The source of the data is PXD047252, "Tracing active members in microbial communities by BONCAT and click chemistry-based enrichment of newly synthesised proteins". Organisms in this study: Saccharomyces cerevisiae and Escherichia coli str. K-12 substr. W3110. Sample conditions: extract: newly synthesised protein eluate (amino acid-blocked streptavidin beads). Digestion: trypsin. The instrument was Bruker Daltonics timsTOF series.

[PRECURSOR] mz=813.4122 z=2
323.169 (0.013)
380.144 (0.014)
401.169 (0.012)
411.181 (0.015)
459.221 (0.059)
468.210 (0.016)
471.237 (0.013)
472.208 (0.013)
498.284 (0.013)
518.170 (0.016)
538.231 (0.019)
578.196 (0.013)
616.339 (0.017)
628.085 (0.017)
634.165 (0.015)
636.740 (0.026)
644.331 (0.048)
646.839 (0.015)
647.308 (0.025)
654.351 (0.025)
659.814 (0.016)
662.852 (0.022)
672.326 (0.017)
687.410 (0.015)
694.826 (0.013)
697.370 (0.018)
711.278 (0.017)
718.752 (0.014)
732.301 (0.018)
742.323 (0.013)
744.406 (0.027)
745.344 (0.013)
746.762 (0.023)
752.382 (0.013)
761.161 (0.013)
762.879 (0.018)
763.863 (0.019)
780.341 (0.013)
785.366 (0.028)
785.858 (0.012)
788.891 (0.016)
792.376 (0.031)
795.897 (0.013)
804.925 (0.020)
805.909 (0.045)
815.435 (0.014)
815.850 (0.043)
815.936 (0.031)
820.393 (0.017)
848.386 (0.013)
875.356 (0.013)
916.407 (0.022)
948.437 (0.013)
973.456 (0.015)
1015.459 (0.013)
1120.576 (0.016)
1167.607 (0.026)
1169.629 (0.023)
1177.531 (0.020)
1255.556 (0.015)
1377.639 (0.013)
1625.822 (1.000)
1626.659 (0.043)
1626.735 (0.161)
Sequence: no confident match
Neutral mass: 1624.810 Da